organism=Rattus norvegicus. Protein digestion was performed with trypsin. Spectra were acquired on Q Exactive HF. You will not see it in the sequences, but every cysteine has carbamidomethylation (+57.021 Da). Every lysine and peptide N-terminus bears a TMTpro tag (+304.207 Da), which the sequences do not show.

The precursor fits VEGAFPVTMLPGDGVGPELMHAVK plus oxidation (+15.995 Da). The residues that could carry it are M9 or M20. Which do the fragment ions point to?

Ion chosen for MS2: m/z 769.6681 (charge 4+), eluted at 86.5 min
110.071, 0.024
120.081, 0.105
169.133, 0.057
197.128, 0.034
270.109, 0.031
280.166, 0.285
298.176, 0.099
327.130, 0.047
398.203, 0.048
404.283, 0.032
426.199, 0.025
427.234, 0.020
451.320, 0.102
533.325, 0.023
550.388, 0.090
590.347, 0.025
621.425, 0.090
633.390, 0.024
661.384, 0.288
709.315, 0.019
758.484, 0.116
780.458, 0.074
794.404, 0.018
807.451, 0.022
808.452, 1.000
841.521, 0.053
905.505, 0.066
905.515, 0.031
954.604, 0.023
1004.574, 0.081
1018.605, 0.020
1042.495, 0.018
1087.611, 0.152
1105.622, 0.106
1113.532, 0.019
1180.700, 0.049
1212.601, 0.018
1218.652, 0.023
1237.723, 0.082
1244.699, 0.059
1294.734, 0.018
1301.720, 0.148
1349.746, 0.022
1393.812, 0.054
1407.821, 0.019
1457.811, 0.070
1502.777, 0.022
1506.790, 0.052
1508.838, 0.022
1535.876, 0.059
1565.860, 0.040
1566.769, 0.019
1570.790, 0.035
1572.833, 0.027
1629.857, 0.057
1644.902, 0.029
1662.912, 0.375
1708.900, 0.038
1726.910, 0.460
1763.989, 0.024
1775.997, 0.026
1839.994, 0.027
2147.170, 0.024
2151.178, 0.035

Position of the modification: M20. Written out: VEGAFPVTMLPGDGVGPELM(ox)HAVK. On the basis of y9 at 1301.720, y11 at 1457.811 and y14 at 1726.910, the site that fits is M20, not M9.

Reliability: very high, 99%
What each peak is: immonium H = 110.07, immonium F = 120.08, internal-PV-CO = 169.13, internal-PV = 197.13, internal-PGD = 270.11, internal-PVT-H2O = 280.17, internal-PVT = 298.18, internal-PGDG = 327.13, b1 = 404.28, internal-PGDGV = 426.20, y1 = 451.32, b2 = 533.33, y2 = 550.39, b3 = 590.35, y3 = 621.43, a4 = 633.39, b4 = 661.38, y4 = 758.48, a5 = 780.46, b5 = 808.45, y5-CH4SO = 841.52, b6 = 905.51, y5 = 905.52, y6-CH4SO = 954.60, b7 = 1004.57, y6 = 1018.61, b8-H2O = 1087.61, b8 = 1105.62, y8-CH4SO = 1180.70, b9-H2O = 1218.65, y9-CH4SO = 1237.72, y8 = 1244.70, y9 = 1301.72, b10 = 1349.75, y11-CH4SO = 1393.81, y11 = 1457.81, y12-CH4SO = 1508.84, y13-CH4SO = 1565.86, y12 = 1572.83, y13 = 1629.86, y14-CH4SO = 1662.91, y14-H2O = 1708.90, y14 = 1726.91, y15-CH4SO = 1776.00, y15 = 1839.99